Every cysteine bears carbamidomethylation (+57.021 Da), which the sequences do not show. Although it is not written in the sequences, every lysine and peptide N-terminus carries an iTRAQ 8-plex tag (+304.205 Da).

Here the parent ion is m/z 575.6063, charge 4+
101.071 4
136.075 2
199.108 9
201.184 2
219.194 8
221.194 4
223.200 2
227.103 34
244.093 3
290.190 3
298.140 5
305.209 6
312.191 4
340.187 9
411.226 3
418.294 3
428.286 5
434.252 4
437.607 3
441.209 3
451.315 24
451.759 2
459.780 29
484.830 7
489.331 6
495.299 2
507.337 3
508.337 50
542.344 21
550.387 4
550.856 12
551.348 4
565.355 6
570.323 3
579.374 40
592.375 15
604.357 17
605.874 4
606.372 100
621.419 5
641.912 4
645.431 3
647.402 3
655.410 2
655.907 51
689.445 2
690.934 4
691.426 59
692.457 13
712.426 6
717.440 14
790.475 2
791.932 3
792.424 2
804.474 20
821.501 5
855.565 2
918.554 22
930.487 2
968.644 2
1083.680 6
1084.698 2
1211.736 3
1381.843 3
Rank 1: RLAPILDQVAPEIAGK [confident, 99%]
PTMs: only the fixed ones; Elemental formula: C90[13C]14H179N27[15N]2O28; Theoretical neutral mass: 2298.3885 Da; Precursor mass error: +3.3 ppm; Bonds covered: 12 of 15; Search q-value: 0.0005; Protein: Thioredoxin domain-containing protein (PTTT1_LOCUS2460, A0A8J9WZI1); Position in protein: 14-29; Taxon: Phaeodactylum tricornutum; Neutral mass: 2298.396 Da
What each peak is: b8(2+) (606.37), b10(2+) (691.43), b9(2+) (655.91), y2 (508.34), y3 (579.37), PE internal (227.10), y6(2+) (459.78), y1 (451.32), y6 (918.55), b7(2+) (542.34), b12(2+) (804.47), y4 (692.46), PE-CO internal (199.11), PEI internal (340.19), b6(2+) (484.83), b7 (1083.68), whole tag (305.21), b5(2+) (428.29), y5 (821.50), APE internal (298.14), imm(Q) (101.07), b8 (1211.74), y3(2+) (290.19), b10 (1381.84), b3 (645.43), DQ internal (244.09), b5 (855.57), b6 (968.64), y7(2+) (495.30)

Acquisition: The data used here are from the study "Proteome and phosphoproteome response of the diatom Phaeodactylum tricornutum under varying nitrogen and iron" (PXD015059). Species: Phaeodactylum tricornutum. Sample details: material: cells. The sample was digested using trypsin. Recorded on LTQ Orbitrap Velos.